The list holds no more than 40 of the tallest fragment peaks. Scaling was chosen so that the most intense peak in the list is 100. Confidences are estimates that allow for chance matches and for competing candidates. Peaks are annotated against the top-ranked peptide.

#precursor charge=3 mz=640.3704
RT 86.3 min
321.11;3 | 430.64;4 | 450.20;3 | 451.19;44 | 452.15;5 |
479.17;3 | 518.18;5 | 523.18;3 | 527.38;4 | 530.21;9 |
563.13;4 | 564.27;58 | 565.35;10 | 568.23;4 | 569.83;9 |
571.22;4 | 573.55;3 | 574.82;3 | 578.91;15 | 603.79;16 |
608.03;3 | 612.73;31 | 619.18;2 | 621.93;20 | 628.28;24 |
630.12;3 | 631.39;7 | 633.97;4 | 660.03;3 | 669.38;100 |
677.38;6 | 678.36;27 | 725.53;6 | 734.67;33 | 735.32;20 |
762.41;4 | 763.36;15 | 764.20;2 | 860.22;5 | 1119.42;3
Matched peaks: 451.19: y1+ +K[+304.2071], 564.27: y2+ +L, 677.38: y3+ +L, 530.21: y7++, 578.91: y8++ +P, 763.36: b4+, 860.22: b5+ +P, 479.17: b6++ +P, 571.22: b8++ +PS, 621.93: b9++ +T, 678.36: b10++ +L, 734.67: b11++ +L, 569.83: y8-H2O++, 612.73: b9-H2O++, 669.38: b10-H2O++, 452.15: y1+ iso1, 565.35: y2+ iso1, 764.20: b4+ iso1
Top hit: [+304.2071]-LDDDPPPSTLLK[+304.2071] (strong)
Mods: a TMTpro tag on the N-terminus and a TMTpro tag on K12
Monoisotopic mass: 1918.0908 Da
Bond coverage: 7 of 11
Measured neutral mass: 1918.089 Da

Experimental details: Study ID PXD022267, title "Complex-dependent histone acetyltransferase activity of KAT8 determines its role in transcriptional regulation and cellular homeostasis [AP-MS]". organism=Homo sapiens. The sample: strain: THP-1; material: cells, anti-FLAG immunoprecipitate; treatment: anti-FLAG pull-down; mixed bait: parental, FLAG-KANSL2, FLAG-KANSL3, FLAG-KAT8. Digestion enzyme: trypsin. Tandem mass spectra were obtained on Orbitrap Fusion Lumos by means of CID fragmentation. Expect fragment mass errors of up to 0.5 m/z.